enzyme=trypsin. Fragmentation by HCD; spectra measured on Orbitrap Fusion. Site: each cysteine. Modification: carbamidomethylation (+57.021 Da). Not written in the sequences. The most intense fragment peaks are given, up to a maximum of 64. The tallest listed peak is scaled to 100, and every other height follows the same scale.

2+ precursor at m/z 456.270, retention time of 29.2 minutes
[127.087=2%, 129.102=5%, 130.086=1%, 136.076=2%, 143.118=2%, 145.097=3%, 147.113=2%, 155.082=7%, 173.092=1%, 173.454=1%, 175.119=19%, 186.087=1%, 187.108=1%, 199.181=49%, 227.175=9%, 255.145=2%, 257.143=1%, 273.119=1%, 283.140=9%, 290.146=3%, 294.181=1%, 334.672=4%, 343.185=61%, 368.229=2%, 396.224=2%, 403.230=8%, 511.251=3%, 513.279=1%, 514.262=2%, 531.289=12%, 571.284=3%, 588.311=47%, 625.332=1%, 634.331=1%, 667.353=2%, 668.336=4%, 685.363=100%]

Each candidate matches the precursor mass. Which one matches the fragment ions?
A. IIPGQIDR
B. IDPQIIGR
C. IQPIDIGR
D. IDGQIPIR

The peptide is IIPGQIDR (A). Compare the matched b and y ions: 8 for A, 1 for B, 1 for C and 1 for D.

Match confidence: 99%
Interpreted peaks:
127.09: PG-CO internal
155.08: PG internal
175.12: y1
186.09: GQ internal
199.18: a2
227.18: b2
257.14: y4-H2O²⁺
273.12: y2-NH3
283.14: PGQ internal
290.15: y2
334.67: y6-NH3²⁺
343.19: y6²⁺
396.22: IPGQ internal
403.23: y3
511.25: PGQID internal
513.28: y4-H2O
514.26: y4-NH3
531.29: y4
571.28: y5-NH3
588.31: y5
667.35: y6-H2O
668.34: y6-NH3
685.36: y6